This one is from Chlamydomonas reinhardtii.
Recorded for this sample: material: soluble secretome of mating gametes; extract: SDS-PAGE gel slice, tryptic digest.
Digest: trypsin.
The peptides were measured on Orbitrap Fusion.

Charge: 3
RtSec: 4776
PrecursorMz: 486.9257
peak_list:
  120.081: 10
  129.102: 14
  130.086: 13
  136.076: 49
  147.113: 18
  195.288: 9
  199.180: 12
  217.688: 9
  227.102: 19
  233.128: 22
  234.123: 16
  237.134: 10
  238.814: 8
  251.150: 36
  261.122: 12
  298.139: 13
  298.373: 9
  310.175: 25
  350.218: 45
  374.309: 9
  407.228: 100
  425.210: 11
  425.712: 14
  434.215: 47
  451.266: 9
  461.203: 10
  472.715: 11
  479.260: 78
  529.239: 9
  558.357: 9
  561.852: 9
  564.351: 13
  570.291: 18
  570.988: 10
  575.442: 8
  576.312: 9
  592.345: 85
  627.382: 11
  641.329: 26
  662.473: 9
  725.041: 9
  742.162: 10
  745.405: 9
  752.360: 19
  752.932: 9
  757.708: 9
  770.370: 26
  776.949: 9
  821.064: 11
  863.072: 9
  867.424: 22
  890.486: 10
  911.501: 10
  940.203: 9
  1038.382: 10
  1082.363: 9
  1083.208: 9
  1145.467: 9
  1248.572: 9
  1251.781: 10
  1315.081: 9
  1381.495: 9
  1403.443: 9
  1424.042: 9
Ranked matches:
1. IHVELPEAYPYK, almost certain
Mods: none; Elemental formula: C70H103N15O19; Theoretical neutral mass: 1457.7555 Da; Precursor error: -0.1 ppm; Share of listed intensity explained: 66%; Bond coverage: 10 of 11; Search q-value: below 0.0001; Organism: Chlamydomonas reinhardtii; Neutral mass: 1457.755 Da; Residues whose order the peaks leave open: I1-H2
Ions assigned:
m/z 129.10: y1-18
m/z 130.09: y1-17
m/z 136.08: immonium Y
m/z 147.11: y1
m/z 227.10: internal PE
m/z 233.13: internal YP-28
m/z 237.13: internal HV
m/z 251.15: b2
m/z 261.12: internal YP
m/z 298.14: internal PEA
m/z 310.18: y2
m/z 350.22: b3
m/z 407.23: y3
m/z 425.21: y7-18^2
m/z 434.22: y7^2
m/z 451.27: a4
m/z 461.20: internal PEAY
m/z 479.26: b4
m/z 564.35: a5
m/z 570.29: y4
m/z 592.35: b5
m/z 641.33: y5
m/z 752.36: y6-18
m/z 770.37: y6
m/z 867.42: y7